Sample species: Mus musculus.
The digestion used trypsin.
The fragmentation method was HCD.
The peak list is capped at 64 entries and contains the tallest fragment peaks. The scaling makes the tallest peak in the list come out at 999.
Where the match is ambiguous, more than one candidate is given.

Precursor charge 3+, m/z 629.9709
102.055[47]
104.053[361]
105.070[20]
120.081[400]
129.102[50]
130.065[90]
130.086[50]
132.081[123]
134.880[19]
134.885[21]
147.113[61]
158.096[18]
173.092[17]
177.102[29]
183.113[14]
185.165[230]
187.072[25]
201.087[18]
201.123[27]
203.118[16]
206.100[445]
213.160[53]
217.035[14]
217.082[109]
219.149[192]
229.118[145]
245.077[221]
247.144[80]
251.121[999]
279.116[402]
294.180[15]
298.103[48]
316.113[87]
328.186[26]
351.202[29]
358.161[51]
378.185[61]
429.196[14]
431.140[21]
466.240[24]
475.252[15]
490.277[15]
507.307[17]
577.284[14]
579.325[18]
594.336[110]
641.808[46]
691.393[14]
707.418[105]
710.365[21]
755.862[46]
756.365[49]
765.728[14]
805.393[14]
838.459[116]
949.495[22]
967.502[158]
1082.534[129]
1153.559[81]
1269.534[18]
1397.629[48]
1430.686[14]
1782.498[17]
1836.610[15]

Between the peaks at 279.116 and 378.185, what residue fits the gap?
The interval measures 99.069 and matches valine (V), residue mass 99.068.

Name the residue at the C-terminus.
Lysine [K].

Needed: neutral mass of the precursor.
Take the m/z, subtract 1.00728, multiply what remains by 3, and you get 1886.891 Da.

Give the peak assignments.
mz,ion
147.113,y1 +K
294.180,y2 +F
351.202,y3 +G
507.307,y4 +R
594.336,y5 +S
707.418,y6 +L
838.459,y7 +M
967.502,y8 +E
1082.534,y9 +D
1153.559,y10 +A
577.284,y10 2+
641.808,y11 2+ +E
1397.629,y12 +D
755.862,y13 2+ +L
805.393,y14 2+ +V
279.116,b2 +MF
378.185,b3 +V
129.102,y1-H2O
130.086,y1-NH3
490.277,y4-NH3
949.495,y8-H2O
475.252,y8-H2O 2+
251.121,a2
173.092,int EA-CO
183.113,int LS-H2O
185.165,int VL-CO
187.072,int AD
201.087,int EA
201.123,int LS
213.160,int VL
217.082,int DE-CO
219.149,int FV-CO
229.118,int LD
245.077,int DE
247.144,int FV
298.103,int DEA-H2O
316.113,int DEA
328.186,int VLD
358.161,int LDE
429.196,int LDEA
431.140,int DEAD
102.055,imm(E)
104.053,imm(M)
120.081,imm(F)
756.365,y13 2+ 13C

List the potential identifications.
MFVLDEADEMLSRGFK (0.99)

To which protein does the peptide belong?
Eukaryotic initiation factor 4A-I (Eif4a1, P60843), residues 178 to 193; the same sequence is also encoded elsewhere (other genes: 1).